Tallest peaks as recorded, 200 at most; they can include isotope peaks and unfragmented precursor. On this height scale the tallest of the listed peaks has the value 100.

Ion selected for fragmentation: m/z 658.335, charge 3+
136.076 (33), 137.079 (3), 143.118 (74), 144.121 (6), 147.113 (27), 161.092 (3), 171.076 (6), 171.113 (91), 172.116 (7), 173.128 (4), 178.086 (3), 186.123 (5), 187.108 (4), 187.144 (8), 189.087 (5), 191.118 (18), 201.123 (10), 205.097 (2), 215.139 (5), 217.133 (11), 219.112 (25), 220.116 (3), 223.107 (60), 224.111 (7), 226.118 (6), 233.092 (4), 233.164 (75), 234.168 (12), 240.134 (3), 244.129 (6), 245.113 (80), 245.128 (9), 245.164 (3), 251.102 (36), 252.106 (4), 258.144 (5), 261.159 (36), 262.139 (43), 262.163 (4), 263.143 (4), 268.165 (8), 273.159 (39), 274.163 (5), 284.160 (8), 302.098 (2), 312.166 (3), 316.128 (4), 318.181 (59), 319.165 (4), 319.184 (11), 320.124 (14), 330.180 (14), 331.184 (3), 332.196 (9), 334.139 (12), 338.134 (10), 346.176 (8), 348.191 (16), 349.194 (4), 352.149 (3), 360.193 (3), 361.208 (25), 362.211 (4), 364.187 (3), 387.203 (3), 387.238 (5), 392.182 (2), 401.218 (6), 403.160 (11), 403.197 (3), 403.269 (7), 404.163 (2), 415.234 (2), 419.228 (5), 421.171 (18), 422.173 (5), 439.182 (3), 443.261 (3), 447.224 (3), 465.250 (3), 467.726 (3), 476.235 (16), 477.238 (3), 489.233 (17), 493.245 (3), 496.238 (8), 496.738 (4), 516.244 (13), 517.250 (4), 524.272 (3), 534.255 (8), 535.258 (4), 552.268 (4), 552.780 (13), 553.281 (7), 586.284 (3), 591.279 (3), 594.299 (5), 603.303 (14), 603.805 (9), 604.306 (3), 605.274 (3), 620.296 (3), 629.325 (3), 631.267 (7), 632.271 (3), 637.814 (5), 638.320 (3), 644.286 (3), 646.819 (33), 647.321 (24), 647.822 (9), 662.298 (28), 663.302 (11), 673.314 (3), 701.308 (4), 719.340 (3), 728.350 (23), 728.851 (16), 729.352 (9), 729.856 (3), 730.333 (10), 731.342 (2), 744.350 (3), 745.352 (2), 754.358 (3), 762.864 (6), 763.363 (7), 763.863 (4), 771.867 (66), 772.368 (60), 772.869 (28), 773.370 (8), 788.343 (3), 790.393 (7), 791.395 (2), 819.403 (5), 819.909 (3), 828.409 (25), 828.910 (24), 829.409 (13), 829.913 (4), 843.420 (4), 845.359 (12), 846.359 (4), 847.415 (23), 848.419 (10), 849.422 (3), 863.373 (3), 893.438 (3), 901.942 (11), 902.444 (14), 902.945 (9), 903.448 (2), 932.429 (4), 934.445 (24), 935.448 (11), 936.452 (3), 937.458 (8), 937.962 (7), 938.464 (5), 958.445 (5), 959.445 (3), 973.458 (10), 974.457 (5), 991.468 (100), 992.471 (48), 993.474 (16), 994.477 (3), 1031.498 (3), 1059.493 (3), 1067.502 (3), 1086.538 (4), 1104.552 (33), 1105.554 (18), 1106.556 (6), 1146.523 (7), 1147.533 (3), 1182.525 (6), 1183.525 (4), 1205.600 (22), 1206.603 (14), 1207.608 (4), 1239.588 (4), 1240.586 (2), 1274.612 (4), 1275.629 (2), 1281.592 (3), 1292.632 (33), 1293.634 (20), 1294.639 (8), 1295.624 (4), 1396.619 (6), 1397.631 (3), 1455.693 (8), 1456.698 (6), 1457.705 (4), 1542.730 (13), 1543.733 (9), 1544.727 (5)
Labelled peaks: 147.113: y1, 262.139: y2, 361.208: y3, 476.235: y4, 605.274: y5, 662.298: y6, 790.393: y7, 847.415: y8, 934.445: y9, 467.726: y9++, 991.468: y10, 496.238: y10++, 1104.552: y11, 552.780: y11++, 1205.600: y12, 603.303: y12++, 1292.632: y13, 646.819: y13++, 1455.693: y14, 728.350: y14++, 1542.730: y15, 771.867: y15++, 828.409: y16++, 901.942: y17++, 937.458: y18++, 171.113: b2, 318.181: b3, 244.129: y2-H2O, 245.113: y2-NH3, 644.286: y6-H2O, 973.458: y10-H2O, 1086.538: y11-H2O, 594.299: y12-H2O++, 1274.612: y13-H2O, 637.814: y13-H2O++, 719.340: y14-H2O++, 762.864: y15-H2O++, 819.403: y16-H2O++, 143.118: a2, 161.092: int. ST-CO, 171.076: int. ST-H2O, 173.128: int. LS-CO, 186.123: int. GK, 187.144: int. TL-CO, 189.087: int. ST, 191.118: int. AF-CO, 201.123: int. LS, 215.139: int. TL, 219.112: int. AF, 223.107: int. SY-CO, 233.092: int. SY-H2O, 233.164: int. FL-CO, 240.134: int. LGS-H2O, 251.102: int. SY, 258.144: int. LGS, 261.159: int. FL, 302.098: int. GED, 320.124: int. SYS-H2O, 330.180: int. FLS-H2O, 332.196: int. AFL, 334.139: int. YST-H2O, 338.134: int. SYS, 346.176: int. LSY-H2O, 348.191: int. FLS, 352.149: int. YST, 364.187: int. LSY, 419.228: int. AFLS, 439.182: int. SYST, 136.076: immonium Y, 137.079: immonium Y 13C, 144.121: a2 13C, 172.116: b2 13C, 220.116: int. AF 13C, 224.111: int. SY-CO 13C, 234.168: int. FL-CO 13C, 252.106: int. SY 13C, 262.163: int. FL 13C, 263.143: y2 13C, 319.184: b3 13C, 331.184: int. FLS-H2O 13C, 349.194: int. FLS 13C, 362.211: y3 13C, 477.238: y4 13C, 496.738: y10++ 13C, 553.281: y11++ 13C, 603.805: y12++ 13C, 604.306: y12++ 13C2, 638.320: y13-H2O++ 13C, 647.321: y13++ 13C, 647.822: y13++ 13C2, 663.302: y6 13C, 728.851: y14++ 13C, 729.352: y14++ 13C2, 729.856: y14++ 13C3, 763.363: y15-H2O++ 13C, 763.863: y15-H2O++ 13C2, 772.368: y15++ 13C, 772.869: y15++ 13C2, 773.370: y15++ 13C3, 791.395: y7 13C, 819.909: y16-H2O++ 13C, 828.910: y16++ 13C, 829.409: y16++ 13C2, 829.913: y16++ 13C3, 848.419: y8 13C, 849.422: y8 13C2, 902.444: y17++ 13C, 902.945: y17++ 13C2, 903.448: y17++ 13C3, 935.448: y9 13C, 936.452: y9 13C2, 937.962: y18++ 13C, 938.464: y18++ 13C2, 974.457: y10-H2O 13C, 992.471: y10 13C, 993.474: y10 13C2, 994.477: y10 13C3, 1105.554: y11 13C, 1106.556: y11 13C2, 1206.603: y12 13C, 1207.608: y12 13C2, 1293.634: y13 13C, 1294.639: y13 13C2, 1456.698: y14 13C, 1457.705: y14 13C2, 1543.733: y15 13C, 1544.727: y15 13C2
Top hit: VAFLSYSTLGSGKGEDVDK (very strong)
Modified residues: none; Monoisotopic mass: 1971.9789 Da; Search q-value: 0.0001; From protein: Phosphate acetyltransferase (pta, C7GFE6); Neutral mass: 1971.983 Da; Order not fixed by the main ion series: none

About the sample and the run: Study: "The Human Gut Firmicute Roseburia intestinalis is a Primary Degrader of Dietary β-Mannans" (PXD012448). The sample originates from Roseburia intestinalis L1-82. Sample conditions: strain: L1-82; genome: PRJNA30005; medium: YCFA with 0.5% glucose; time: mid-exponential phase. Proteins were proteolysed with trypsin. MS instrument: Q Exactive | fragmentation: HCD.